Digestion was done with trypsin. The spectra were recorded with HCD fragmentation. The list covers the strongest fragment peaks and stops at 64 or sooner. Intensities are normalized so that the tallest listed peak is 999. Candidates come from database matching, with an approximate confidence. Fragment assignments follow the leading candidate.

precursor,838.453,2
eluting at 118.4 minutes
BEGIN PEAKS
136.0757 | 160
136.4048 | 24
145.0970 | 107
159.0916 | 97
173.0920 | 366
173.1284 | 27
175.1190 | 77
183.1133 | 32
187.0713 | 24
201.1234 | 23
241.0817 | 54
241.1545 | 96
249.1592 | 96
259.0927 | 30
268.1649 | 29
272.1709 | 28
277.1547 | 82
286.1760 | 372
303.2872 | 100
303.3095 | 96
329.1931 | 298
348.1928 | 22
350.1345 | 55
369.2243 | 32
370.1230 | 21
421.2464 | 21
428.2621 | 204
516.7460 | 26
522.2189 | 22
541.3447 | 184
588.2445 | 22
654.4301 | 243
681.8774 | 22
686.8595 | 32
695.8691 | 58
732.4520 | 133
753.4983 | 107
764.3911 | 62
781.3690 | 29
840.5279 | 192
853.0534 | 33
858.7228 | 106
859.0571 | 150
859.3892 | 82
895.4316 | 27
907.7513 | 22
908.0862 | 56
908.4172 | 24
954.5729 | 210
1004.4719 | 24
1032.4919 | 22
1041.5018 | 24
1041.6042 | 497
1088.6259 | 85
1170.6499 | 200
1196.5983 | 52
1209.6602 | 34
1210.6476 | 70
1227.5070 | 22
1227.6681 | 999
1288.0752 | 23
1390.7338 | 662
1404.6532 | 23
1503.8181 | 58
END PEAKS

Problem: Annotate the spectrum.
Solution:
imm(Y): 136.0757
a2: 145.0970
b2: 173.0920
y1: 175.1190
internal GE: 187.0713
internal IY-CO: 249.1592
b3-H2O: 268.1649
y2: 272.1709
internal IY: 277.1547
b3: 286.1760
y3: 329.1931
internal AIY: 348.1928
internal YGE: 350.1345
y4: 428.2621
y5: 541.3447
y6: 654.4301
y13-H2O(2+): 686.8595
y13(2+): 695.8691
y7: 753.4983
y8: 840.5279
y9: 954.5729
b10-H2O: 1004.4719
y10: 1041.6042
y11: 1170.6499
y12-H2O: 1209.6602
y12-NH3: 1210.6476
y12: 1227.6681
y13: 1390.7338
y14: 1503.8181

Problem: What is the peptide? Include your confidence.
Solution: TAIYGESNSVLIVGPR (almost certain, 99%)

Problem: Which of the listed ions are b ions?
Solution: b2 and b3.